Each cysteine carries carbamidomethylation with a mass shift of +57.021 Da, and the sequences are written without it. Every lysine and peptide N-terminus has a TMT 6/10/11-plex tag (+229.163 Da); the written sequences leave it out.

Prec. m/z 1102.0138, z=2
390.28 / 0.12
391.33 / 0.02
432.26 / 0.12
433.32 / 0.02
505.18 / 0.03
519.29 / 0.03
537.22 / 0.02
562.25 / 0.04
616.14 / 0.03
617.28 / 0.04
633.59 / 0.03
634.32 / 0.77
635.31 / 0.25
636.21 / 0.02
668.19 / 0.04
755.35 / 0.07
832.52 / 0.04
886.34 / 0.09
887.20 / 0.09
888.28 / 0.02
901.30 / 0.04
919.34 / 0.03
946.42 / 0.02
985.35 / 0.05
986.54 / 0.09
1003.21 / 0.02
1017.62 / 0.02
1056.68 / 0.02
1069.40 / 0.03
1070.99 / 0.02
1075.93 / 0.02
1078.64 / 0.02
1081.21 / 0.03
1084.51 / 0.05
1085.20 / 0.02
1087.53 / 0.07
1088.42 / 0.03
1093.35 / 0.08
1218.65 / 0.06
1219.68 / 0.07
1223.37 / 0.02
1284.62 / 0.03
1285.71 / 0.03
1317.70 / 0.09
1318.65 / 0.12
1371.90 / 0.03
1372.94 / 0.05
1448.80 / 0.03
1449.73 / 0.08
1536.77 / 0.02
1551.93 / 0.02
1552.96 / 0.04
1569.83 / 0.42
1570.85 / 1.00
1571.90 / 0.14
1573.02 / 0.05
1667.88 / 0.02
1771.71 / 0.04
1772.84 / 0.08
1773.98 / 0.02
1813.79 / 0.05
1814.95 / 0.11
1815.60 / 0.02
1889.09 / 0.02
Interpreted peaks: 390.28 (y3 +QSR); 505.18 (y4 +D); 668.19 (y5 +Y); 755.35 (y6 +S); 886.34 (y7 +M); 985.35 (y8 +V); 1284.62 (y10 +WL); 1569.83 (y13 +PTS); 1771.71 (y15 +SD); 432.26 (b2 +SD); 519.29 (b3 +S); 634.32 (b4 +D); 832.52 (b6 +PT); 919.34 (b7 +S); 1218.65 (b9 +WL); 1317.70 (b10 +V); 1448.80 (b11 +M); 1813.79 (b14 +SYD); 617.28 (b4-NH3); 901.30 (b7-H2O); 1087.53 (b8-H2O); 1093.35 (parent-H2O 2+); 391.33 (y3 M+1); 433.32 (b2 M+1); 635.31 (b4 M+1); 1088.42 (b8-H2O M+1)
Top hit: SDSDPTSWLVMSYDQSR (prob. 99%)
PTMs: only the fixed ones | Elemental formula: C91[13C]4H144N23[15N]O34S | Monoisotopic mass: 2202.0102 Da | Mass error: +1.3 ppm | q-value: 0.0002 | Precursor neutral mass: 2202.013 Da

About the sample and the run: This sample is of Paratrimastix pyriformis origin. The sample: material: cells; tmt channels: differential centrifugation subcellular fractions (LOPIT). Enzyme: trypsin. The mass spectrometer used was Orbitrap Fusion, with CID as the fragmentation method. Fragment masses are of low resolution, good to about 0.5 m/z.